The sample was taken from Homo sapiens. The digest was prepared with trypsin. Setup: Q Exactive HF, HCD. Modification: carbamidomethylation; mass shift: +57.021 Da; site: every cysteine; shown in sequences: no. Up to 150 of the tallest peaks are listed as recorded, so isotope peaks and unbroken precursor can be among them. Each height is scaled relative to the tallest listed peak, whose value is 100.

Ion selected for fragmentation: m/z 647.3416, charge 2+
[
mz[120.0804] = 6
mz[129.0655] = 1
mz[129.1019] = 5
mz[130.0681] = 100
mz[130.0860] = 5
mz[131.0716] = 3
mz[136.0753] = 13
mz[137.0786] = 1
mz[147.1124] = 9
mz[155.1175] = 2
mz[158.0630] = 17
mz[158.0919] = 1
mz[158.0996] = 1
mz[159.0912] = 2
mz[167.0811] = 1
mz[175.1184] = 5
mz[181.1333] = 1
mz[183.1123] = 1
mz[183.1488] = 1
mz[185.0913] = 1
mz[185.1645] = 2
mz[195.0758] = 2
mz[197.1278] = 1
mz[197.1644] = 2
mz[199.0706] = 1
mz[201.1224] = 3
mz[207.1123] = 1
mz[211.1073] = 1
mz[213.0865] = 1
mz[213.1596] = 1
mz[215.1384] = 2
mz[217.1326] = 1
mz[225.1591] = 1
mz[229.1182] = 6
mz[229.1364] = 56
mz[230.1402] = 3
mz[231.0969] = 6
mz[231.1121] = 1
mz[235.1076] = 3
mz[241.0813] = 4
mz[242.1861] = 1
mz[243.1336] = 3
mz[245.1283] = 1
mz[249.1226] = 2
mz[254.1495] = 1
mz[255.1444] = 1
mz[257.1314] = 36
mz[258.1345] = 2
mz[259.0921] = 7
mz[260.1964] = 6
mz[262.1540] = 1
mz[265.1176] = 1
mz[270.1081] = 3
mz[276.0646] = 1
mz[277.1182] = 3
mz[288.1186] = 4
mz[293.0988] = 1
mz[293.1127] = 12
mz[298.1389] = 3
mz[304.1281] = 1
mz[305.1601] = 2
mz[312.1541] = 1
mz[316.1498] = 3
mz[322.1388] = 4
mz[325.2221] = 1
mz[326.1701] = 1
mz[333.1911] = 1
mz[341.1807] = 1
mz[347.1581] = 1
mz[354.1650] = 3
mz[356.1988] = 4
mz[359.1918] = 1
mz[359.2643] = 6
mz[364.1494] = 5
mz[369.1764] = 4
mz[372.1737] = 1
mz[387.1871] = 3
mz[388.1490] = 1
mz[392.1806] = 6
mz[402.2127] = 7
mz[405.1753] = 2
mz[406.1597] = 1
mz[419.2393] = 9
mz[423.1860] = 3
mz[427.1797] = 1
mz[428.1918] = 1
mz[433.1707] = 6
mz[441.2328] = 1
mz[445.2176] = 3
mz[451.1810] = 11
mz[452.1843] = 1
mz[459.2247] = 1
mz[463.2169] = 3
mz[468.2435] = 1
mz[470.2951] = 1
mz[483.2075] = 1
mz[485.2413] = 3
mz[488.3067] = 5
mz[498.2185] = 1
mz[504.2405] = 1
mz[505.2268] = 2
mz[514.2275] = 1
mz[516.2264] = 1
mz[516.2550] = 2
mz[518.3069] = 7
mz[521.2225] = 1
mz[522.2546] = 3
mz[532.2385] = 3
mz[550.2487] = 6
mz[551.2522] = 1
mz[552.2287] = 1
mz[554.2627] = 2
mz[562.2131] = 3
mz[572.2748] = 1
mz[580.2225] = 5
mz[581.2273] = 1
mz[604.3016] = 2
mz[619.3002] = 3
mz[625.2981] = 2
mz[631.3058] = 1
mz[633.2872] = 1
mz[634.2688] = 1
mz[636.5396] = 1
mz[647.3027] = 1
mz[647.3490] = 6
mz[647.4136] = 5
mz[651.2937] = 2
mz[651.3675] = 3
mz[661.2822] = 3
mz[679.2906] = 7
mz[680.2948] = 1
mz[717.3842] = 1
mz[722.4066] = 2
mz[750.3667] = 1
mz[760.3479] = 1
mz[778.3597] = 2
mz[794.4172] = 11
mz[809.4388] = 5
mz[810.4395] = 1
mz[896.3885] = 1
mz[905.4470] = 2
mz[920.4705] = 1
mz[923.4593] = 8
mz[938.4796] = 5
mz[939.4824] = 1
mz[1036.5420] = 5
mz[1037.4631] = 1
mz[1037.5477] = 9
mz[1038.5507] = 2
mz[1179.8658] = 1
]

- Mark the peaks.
  y1-H2O	129.1019
a1	130.0681
y1-NH3	130.0860
a1 isotope	131.0716
imm. Y	136.0753
imm. Y isotope	137.0786
y1	147.1124
b1	158.0630
int VI-CO	185.1645
int VE-CO	201.1224
int AY-CO	207.1123
int VE-H2O	211.1073
int VI	213.1596
int VE	229.1182
a2	229.1364
a2 isotope	230.1402
int AY	235.1076
y2-H2O	242.1861
b2	257.1314
b2 isotope	258.1345
y2	260.1964
int YE-CO	265.1176
int ESA-H2O	270.1081
int ESA	288.1186
int YE	293.1127
int VES-H2O	298.1389
int SAY-H2O	304.1281
int VES	316.1498
int SAY	322.1388
b3	356.1988
y3	359.2643
int AYE	364.1494
int VESA	387.1871
int YEV	392.1806
int ESAY	451.1810
int ESAY isotope	452.1843
int AYEV	463.2169
y4-H2O	470.2951
b4	485.2413
y4	488.3067
b5-H2O	554.2627
b5	572.2748
b6-H2O	625.2981
y5	651.3675
y6	722.4066
y7	809.4388
y7 isotope	810.4395
y8-H2O	920.4705
y8	938.4796
y8 isotope	939.4824
y9	1037.5477
y9 isotope	1038.5507

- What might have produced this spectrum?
  (+26.02)-MVVESAYEVIK
Match confidence: 90%

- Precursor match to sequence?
  The computed m/z is 647.3416; the error is therefore 0.0 ppm.

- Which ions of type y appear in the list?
  y1, y2, y3, y4, y5, y6, y7, y8 and y9.

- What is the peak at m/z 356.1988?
  m/z 356.1988 represents b3, namely the first 3 residues (MVV), charge 1+.

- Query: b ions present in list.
  b1, b2, b3, b4 and b5.